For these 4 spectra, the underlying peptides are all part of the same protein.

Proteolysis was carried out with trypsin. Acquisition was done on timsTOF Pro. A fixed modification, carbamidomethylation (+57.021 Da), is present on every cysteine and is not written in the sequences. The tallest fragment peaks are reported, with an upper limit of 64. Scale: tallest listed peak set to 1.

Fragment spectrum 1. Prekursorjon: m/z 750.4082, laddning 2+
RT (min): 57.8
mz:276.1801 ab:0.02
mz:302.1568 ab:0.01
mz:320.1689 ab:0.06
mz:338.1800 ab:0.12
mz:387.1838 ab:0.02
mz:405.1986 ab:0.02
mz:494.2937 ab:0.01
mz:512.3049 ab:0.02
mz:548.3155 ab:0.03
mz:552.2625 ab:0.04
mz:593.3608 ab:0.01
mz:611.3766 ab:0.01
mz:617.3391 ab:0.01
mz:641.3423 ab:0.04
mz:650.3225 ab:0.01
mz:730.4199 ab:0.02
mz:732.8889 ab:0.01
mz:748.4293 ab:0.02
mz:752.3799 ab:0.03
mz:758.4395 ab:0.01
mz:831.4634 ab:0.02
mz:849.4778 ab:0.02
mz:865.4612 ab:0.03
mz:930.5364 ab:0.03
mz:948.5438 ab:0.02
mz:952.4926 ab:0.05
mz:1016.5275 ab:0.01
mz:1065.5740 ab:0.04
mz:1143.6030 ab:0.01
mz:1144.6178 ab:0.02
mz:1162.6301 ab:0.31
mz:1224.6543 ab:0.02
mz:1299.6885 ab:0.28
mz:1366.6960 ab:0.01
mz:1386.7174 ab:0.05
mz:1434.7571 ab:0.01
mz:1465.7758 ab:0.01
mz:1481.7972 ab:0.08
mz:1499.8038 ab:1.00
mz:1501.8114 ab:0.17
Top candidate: LSHPLSLTVFEEK - 99%
Peak identities: 405.1986 = y3 | 552.2625 = y4 | 752.3799 = y6 | 865.4612 = y7 | 952.4926 = y8 | 1065.5740 = y9 | 1162.6301 = y10 | 1299.6885 = y11 | 1386.7174 = y12 | 338.1800 = b3 | 548.3155 = b5 | 748.4293 = b7 | 849.4778 = b8 | 948.5438 = b9 | 1224.6543 = b11 | 387.1838 = y3-H2O | 1144.6178 = y10-H2O | 641.3423 = y11-H2O++ | 320.1689 = b3-H2O | 617.3391 = b6-H2O | 730.4199 = b7-H2O | 831.4634 = b8-H2O | 930.5364 = b9-H2O | 1499.8038 = prec | 512.3049 = int(PLSLT) | 611.3766 = int(PLSLTV)

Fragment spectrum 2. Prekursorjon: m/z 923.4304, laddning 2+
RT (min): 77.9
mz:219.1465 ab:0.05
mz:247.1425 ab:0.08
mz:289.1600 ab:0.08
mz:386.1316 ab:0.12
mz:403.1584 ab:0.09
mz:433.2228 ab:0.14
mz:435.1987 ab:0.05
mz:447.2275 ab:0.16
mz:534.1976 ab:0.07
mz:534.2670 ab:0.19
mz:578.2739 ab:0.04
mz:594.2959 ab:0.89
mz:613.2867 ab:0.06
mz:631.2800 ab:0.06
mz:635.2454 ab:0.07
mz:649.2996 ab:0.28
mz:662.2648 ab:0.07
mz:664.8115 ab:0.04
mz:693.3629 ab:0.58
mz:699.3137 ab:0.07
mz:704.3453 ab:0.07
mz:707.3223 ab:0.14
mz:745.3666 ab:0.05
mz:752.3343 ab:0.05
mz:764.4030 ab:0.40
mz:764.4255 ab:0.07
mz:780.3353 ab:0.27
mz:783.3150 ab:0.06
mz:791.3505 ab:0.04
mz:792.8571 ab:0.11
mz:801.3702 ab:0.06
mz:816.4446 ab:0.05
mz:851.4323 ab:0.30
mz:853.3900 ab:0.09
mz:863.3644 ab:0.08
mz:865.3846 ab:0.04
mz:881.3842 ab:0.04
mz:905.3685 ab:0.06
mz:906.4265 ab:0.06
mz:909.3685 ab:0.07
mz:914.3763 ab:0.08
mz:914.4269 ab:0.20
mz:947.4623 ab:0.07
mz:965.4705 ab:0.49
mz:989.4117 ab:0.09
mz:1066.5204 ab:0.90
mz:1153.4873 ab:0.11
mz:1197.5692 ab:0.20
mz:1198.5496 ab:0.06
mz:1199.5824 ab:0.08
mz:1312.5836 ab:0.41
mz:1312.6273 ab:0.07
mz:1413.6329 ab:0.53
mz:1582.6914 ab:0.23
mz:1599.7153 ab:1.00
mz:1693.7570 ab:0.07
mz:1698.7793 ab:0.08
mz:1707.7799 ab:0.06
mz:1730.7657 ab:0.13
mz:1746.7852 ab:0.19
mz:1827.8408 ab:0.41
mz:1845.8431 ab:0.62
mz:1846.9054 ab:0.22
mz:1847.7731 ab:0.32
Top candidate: VFWTDMTNSAVFSANR - 99%
Peak identities: 289.1600 = y2 | 447.2275 = y4 | 594.2959 = y5 | 693.3629 = y6 | 764.4030 = y7 | 851.4323 = y8 | 965.4705 = y9 | 1066.5204 = y10 | 1197.5692 = y11 | 1312.5836 = y12 | 1413.6329 = y13 | 707.3223 = y13++ | 1599.7153 = y14 | 1746.7852 = y15 | 247.1425 = b2 | 433.2228 = b3 | 534.2670 = b4 | 649.2996 = b5 | 780.3353 = b6 | 881.3842 = b7 | 1153.4873 = b10 | 947.4623 = y9-H2O | 1582.6914 = y14-NH3 | 791.3505 = y14-H2O++ | 865.3846 = y15-NH3++ | 631.2800 = b5-H2O | 863.3644 = b7-H2O | 219.1465 = a2 | 752.3343 = a6 | 853.3900 = a7 | 914.4269 = prec-H2O++ | 1845.8431 = prec | 403.1584 = int(WTD) | 435.1987 = int(FWT) | 534.1976 = int(WTDM)

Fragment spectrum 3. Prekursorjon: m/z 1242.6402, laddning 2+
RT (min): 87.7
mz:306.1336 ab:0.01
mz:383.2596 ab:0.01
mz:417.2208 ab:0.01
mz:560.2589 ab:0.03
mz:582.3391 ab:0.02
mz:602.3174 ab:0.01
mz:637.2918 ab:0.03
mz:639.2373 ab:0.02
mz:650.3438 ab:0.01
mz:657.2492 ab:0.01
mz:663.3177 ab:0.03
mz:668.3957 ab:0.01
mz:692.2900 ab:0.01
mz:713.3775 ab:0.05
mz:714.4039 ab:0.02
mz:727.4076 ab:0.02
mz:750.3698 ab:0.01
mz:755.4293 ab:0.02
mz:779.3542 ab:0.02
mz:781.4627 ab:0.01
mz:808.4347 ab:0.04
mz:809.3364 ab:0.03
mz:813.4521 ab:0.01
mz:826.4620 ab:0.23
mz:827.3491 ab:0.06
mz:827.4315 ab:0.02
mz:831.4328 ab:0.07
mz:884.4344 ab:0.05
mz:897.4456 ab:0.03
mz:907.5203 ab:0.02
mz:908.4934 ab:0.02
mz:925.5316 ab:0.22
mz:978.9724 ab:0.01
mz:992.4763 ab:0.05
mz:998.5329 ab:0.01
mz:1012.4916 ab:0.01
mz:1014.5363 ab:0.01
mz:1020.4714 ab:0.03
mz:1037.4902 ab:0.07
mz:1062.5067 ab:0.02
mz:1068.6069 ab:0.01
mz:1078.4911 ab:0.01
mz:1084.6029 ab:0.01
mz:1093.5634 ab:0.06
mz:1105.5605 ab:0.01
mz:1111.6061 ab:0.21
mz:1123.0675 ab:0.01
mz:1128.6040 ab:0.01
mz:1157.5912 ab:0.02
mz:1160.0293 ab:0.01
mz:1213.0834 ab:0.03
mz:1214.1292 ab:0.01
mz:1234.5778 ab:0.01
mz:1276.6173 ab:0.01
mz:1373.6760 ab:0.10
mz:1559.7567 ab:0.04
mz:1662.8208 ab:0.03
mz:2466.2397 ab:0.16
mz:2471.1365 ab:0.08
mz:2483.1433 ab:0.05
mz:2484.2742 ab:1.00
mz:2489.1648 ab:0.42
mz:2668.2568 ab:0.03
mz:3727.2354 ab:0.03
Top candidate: VALVTDNIVWPNGITLDM[Oxidation]VNQR - 99%
Peak identities: 417.2208 = y3 | 663.3177 = y5 | 992.4763 = y8 | 1105.5605 = y9 | 1276.6173 = y11 | 1373.6760 = y12 | 1559.7567 = y13 | 1157.5912 = y20++ | 383.2596 = b4 | 713.3775 = b7 | 826.4620 = b8 | 925.5316 = b9 | 1111.6061 = b10 | 827.4315 = y7-CH4SO | 907.5203 = b9-H2O | 908.4934 = b9-NH3 | 2484.2742 = prec

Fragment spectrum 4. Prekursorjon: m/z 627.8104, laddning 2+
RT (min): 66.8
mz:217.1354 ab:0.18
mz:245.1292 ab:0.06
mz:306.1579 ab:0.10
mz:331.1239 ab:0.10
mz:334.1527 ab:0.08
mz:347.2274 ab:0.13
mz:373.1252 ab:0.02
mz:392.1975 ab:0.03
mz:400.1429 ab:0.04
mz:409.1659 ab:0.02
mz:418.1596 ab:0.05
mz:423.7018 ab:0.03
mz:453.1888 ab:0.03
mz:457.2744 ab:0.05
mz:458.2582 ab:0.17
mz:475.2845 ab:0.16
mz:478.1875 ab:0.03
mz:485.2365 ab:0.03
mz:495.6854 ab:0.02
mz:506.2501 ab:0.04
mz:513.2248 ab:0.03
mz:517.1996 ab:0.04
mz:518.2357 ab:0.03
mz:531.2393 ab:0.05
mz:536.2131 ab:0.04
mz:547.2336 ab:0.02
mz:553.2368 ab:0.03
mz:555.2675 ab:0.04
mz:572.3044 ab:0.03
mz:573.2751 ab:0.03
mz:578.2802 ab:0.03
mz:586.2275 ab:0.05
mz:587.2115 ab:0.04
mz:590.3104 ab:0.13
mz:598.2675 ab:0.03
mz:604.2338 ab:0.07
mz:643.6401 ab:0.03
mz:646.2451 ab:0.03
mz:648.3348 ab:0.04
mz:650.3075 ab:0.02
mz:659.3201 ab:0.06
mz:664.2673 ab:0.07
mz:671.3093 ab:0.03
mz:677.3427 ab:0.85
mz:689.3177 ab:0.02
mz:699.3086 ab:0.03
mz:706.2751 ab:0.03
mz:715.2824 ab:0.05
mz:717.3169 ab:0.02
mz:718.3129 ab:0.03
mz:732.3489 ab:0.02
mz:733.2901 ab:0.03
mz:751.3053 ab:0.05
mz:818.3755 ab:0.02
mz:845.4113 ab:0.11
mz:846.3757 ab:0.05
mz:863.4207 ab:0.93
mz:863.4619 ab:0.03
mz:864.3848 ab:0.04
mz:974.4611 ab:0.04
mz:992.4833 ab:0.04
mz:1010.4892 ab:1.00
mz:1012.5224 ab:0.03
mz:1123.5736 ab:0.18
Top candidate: MIFWSDQSLK - 99%
Peak identities: 347.2274 = y3 | 475.2845 = y4 | 590.3104 = y5 | 677.3427 = y6 | 863.4207 = y7 | 1010.4892 = y8 | 1123.5736 = y9 | 245.1292 = b2 | 392.1975 = b3 | 578.2802 = b4 | 457.2744 = y4-H2O | 458.2582 = y4-NH3 | 572.3044 = y5-H2O | 845.4113 = y7-H2O | 423.7018 = y7-NH3++ | 992.4833 = y8-H2O | 217.1354 = a2 | 306.1579 = int(FW-CO) | 331.1239 = int(SDQ) | 334.1527 = int(FW) | 517.1996 = int(WSDQ) | 536.2131 = int(FWSD)

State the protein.
Low-density lipoprotein receptor-like (ldlrb, A0A8D0DDB6, Sander lucioperca).

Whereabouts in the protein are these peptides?
MIFWSDQSLK (447-456), VALVTDNIVWPNGITLDMVNQR (560-581), LSHPLSLTVFEEK (612-624), VFWTDMTNSAVFSANR (625-640).

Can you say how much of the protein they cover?
Covered residues: 61/875 (7%).